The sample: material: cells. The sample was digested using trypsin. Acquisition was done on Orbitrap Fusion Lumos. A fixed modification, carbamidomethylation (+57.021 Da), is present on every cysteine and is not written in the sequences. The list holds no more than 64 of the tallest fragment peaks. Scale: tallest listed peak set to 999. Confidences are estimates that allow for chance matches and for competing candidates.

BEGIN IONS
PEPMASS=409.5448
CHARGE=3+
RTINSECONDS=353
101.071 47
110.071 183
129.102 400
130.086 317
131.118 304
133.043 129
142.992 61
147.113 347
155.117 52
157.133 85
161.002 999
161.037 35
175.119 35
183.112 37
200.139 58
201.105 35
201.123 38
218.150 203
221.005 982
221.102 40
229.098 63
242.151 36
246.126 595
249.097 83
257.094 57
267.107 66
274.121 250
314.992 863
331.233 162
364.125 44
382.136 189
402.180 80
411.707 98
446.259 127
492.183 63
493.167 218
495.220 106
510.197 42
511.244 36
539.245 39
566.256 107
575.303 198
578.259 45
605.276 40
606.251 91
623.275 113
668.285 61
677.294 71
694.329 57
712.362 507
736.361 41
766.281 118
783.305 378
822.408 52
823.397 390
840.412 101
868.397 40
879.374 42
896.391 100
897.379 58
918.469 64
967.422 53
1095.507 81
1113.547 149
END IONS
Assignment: LCLQHEDLAK, 99%
Modified residues: only the fixed ones; Formula: C52H87N15O17S; Theoretical neutral mass: 1225.6125 Da; Error: +0.1 ppm; Bond coverage: 8 of 9; Order not fixed by the main ion series: L1-C2
Marked peaks:
- Imm-Q, 101.071
- Imm-H, 110.071
- y1-H2O, 129.102
- y1-NH3, 130.086
- Imm-C(cam), 133.043
- y1, 147.113
- y2-H2O, 200.139
- y2-NH3, 201.123
- y2, 218.150
- a2, 246.126
- b2, 274.121
- y3, 331.233
- HED-H2O internal, 364.125
- HED internal, 382.136
- CLQ internal, 402.180
- y7-H2O²⁺, 411.707
- y4, 446.259
- HEDL internal, 495.220
- QHED internal, 510.197
- y5, 575.303
- y6, 712.362
- y7-H2O, 822.408
- y7-NH3, 823.397
- y7, 840.412
- a7, 868.397
- b7, 896.391